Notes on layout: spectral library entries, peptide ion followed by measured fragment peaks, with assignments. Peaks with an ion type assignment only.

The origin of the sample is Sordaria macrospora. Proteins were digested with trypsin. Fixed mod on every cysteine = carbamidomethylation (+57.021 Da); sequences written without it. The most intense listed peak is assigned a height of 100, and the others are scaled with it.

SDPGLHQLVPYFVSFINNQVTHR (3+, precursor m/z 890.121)
312.1777 13 y2
341.2173 17 int. QLV
408.1911 20 int. PYF
413.2245 18 y3
507.2586 11 int. VPYF
640.3510 7 y5
754.3901 20 y6
848.4178 23 b8
861.4317 11 y14(2+)
868.4353 100 y7
902.4554 7 y15-NH3(2+)
947.4877 87 b9
964.4854 8 y8-NH3
981.5208 55 y8
1128.5708 37 y9
1198.5946 25 y10-NH3
1215.6219 65 y10
1314.6791 17 y11
1721.8590 16 y14
Confidence: 0.90

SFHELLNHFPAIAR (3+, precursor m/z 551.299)
120.0810 23 imm F
175.1189 17 y1
207.1130 12 a2
354.1569 4 b3-H2O
372.1661 6 b3
430.2770 5 y4
501.2097 8 b4
510.3006 6 y5-NH3
527.3301 100 y5
614.2919 6 b5
674.3995 16 y6
727.3793 11 b6
811.4500 4 y7
841.4189 18 b7
978.4827 5 b8
Confidence: 0.90

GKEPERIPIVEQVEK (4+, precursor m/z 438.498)
129.1022 48 y1-H2O
130.0859 16 y1-NH3
147.1123 28 y1
183.1488 11 int. IP-CO
186.1233 27 b2
201.1231 8 int. VE-CO
211.1439 7 int. IP
229.1178 12 int. VE
240.0972 21 int. EQ-H2O
258.1088 9 int. EQ
258.1447 32 y2-H2O
276.1552 24 y2
297.1541 12 b3-H2O
315.1649 20 b3
339.1652 18 int. VEQ-H2O
349.1846 7 b6(2+)
357.1744 11 int. VEQ
375.2227 36 y3
485.2695 13 y4-H2O
486.2567 30 y4-NH3
496.2849 6 int. PERI
512.2423 4 int. EPER
560.3285 10 b10(2+)
614.3153 41 y5-H2O
632.3237 61 y5
697.3587 7 b6
706.4246 44 int. PERIPI
731.3920 26 y6
782.4448 25 a7
810.4502 93 b7
907.4969 99 b8
992.5847 90 a9
1020.5769 100 b9
Confidence: 0.99

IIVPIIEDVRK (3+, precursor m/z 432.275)
147.1129 1 y1
169.1343 7 int. VP-CO
183.1492 45 int. PI-CO
185.1644 8 int. IV-CO
197.1279 11 int. VP
199.1805 59 a2
211.1443 29 int. PI
213.1598 3 int. IV
227.1754 31 b2
310.2126 4 int. IVP
324.2275 5 int. PII
326.2455 1 b3
380.2206 4 y6(2+)
395.2991 2 a4
402.2830 35 y3
423.2974 3 b4
436.7635 2 y7(2+)
517.3103 9 y4
534.8236 7 y9(2+)
568.2991 5 int. PIIED
646.3522 28 y5
759.4352 69 y6
872.5212 27 y7
969.5729 100 y8
Confidence: 0.99

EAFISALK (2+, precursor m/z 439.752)
84.0446 5 imm E-H2O
84.0812 6 imm K-NH3
86.0966 79 imm L/I
102.0553 8 a1
120.0809 89 imm F
129.1023 13 y1-H2O
130.0864 9 y1-NH3
147.1129 26 y1
159.0765 4 int. SA
173.0919 21 a2
183.0761 16 b2-H2O
191.1178 3 int. AF-CO
201.0870 12 b2
201.1231 2 y4-NH3(2+)
219.1120 2 int. AF
233.1650 29 int. FI-CO
242.1847 3 y2-H2O
254.1505 6 int. ISA-H2O
260.1967 22 y2
261.1594 6 int. FI
272.1602 8 int. ISA
330.1443 5 b3-H2O
330.1828 2 int. FIS-H2O
331.2336 13 y3
339.7131 4 y6(2+)
348.1925 2 int. FIS
385.2442 3 int. ISAL
418.2652 100 y4
443.2265 2 b4-H2O
513.3387 2 y5-H2O
530.2628 1 b5-H2O
531.3501 39 y5
678.4189 19 y6
Confidence: 0.99